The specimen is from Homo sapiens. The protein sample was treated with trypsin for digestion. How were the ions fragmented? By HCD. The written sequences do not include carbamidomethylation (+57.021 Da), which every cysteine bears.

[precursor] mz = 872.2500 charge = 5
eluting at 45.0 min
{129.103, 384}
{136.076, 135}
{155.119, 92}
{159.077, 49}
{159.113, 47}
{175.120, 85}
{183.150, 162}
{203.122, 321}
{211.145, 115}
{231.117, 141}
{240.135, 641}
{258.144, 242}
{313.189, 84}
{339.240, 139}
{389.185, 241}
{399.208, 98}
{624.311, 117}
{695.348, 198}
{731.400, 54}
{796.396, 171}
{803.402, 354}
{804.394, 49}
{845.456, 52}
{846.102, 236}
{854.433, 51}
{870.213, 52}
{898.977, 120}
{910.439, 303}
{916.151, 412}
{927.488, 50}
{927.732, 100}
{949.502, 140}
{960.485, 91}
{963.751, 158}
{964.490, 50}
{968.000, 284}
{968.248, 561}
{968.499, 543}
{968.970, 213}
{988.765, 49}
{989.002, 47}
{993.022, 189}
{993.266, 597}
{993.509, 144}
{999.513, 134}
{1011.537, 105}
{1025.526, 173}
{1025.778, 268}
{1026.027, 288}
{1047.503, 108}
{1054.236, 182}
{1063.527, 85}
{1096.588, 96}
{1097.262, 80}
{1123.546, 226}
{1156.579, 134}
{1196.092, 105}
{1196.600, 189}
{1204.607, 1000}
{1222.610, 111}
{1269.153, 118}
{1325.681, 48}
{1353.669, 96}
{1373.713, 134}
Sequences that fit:
1) ASVMVYDDTSKKWVPIKPGQQGFSRINIYHNTASNTFR selected as M+1: fairly high, 90%
Explained intensity: 50% | Protein match: Ena/VASP-like protein (EVL, Q9UI08) | Taxon: Homo sapiens
Marked peaks: y1 = 175.120; y5 = 624.311; y6 = 695.348; y7 = 796.396; y8 = 910.439; y9 = 1047.503; y17²⁺ = 999.513; y18²⁺ = 1063.527; y21²⁺ = 1204.607; y21³⁺ = 803.402; y22³⁺ = 846.102; y24²⁺ = 1373.713; y24³⁺ = 916.151; y28³⁺ = 1096.588; b2 = 159.077; b3 = 258.144; b4 = 389.185; b15²⁺ = 854.433; b24²⁺ = 1325.681; y21-NH3²⁺ = 1196.092; b3-H2O = 240.135; int. PI-CO = 183.150; int. VM-CO = 203.122; int. PI = 211.145; int. VM = 231.117; int. PIK = 339.240; immonium Y = 136.076; y21-NH3²⁺ iso1 = 1196.600